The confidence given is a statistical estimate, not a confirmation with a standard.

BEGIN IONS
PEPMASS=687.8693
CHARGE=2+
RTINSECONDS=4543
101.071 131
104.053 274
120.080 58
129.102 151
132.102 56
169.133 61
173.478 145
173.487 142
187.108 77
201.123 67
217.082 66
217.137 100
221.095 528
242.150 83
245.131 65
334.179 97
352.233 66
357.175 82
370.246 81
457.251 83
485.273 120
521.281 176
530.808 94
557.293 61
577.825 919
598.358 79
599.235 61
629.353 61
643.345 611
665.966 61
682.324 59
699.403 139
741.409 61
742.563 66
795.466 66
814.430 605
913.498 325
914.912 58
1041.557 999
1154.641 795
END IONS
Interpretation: KLQDLTDVQIMA
How sure: 0.99
Other candidates: none close
Elemental formula: C59H103N15O20S
Theoretical neutral mass: 1373.7225 Da
Organism: Homo sapiens
Observed mass: 1373.724 Da
Marked peaks:
y2 221.10
y3 334.18
b3 370.25
b4 485.27
b5 598.36
b6 699.40
b7 814.43
b8 913.50
b8++ 457.25
b9 1041.56
b9++ 521.28
b10 1154.64
b10++ 577.83
b11++ 643.35
b3-H2O 352.23
int. TD 217.08
int. IM-CO 217.14
int. LQ 242.15
int. IM 245.13
int. LQD 357.18
imm(Q) 101.07
imm(M) 104.05

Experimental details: Source organism: Homo sapiens. No digest: the peptides were measured without adding a protease. Peptides were fragmented with HCD and the spectra were recorded on Orbitrap Fusion.